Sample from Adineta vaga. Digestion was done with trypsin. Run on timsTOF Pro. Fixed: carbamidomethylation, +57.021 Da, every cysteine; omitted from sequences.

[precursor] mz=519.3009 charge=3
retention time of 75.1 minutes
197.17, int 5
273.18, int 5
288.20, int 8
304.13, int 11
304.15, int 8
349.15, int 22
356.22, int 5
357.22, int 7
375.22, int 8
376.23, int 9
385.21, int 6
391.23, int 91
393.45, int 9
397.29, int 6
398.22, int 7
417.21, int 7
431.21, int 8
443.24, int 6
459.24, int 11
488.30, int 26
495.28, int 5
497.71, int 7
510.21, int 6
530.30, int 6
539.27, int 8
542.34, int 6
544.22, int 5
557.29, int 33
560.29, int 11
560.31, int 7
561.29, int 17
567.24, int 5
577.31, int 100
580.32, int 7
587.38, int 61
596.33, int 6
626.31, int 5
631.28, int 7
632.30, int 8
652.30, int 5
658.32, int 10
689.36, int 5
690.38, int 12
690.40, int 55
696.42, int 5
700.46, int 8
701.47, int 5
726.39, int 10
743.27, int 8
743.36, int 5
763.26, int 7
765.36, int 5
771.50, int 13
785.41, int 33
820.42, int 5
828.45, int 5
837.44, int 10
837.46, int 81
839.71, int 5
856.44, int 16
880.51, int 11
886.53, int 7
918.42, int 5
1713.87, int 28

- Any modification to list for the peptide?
  Nope.

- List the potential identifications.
  KAIEDLDALVLDIK
Match probability: 99%

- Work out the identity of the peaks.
  y3-H2O (357.22), y3 (375.22), b5 (557.29), y5 (587.38), y6 (700.46), y7 (771.50), b7 (785.41), a8 (828.45), b8 (856.44), y8 (886.53)